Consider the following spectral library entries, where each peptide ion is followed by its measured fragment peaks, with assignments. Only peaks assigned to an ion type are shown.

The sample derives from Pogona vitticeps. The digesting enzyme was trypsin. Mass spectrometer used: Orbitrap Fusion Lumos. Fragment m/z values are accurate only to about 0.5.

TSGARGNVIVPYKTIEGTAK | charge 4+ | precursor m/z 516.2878
161.1 13 a2
189.1 9 b2
370.1 13 y10^3
372.3 7 b8^2
376.4 6 y4
424.4 7 y8^2
505.3 11 y5
545.4 12 y10-18^2
554.6 100 y10^2
563.4 13 b16^3
603.9 32 y11^2
606.6 10 y17^3
618.5 12 y6
625.8 100 y18^3
654.7 79 y19^3
660.4 9 y12^2
715.4 6 a8
719.5 33 y7
725.5 6 b8-18
743.4 30 b8
847.5 23 y8
856.5 15 b9
955.5 7 b10
1010.5 15 y9
1107.6 60 y10
Estimated probability: 99%